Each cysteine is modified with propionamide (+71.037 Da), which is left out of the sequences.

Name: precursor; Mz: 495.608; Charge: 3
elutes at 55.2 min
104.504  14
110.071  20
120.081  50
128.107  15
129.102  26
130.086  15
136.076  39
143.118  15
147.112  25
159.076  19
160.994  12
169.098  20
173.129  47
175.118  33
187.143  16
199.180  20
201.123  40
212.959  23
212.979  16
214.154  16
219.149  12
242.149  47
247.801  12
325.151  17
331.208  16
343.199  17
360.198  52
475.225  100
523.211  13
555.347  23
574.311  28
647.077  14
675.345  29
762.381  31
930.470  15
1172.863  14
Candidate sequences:
#1 VTLQIPASSLDANR, 0.99
Modified residues: none
Molecular formula: C63H109N19O22
Theoretical neutral mass: 1483.7995 Da
Share of listed intensity explained: 53%
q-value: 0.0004
Protein: Kinesin family member 13B (KIF13B, A0A3Q1NM85)
Position in protein: 852-865
Protein's organism: Bos taurus
Peak annotations: y4 at 475.225, y3 at 360.198, a2 at 173.129, int LQ at 242.149, b2 at 201.123, y1 at 175.118, y7 at 762.381, y6 at 675.345, b5 at 555.347, int PA at 169.098, int AS at 159.076, int TLQ at 343.199, int LQ-CO at 214.154, y9 at 930.470

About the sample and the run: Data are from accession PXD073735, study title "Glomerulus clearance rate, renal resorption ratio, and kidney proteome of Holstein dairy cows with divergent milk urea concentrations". The biological source of the sample is Bos taurus. Conditions of this sample: strain: German Holstein; material: kidney cortex and medulla; medium: total mixed ration, 15% crude protein. Digestion was done with trypsin. These spectra were measured on Q Exactive HF.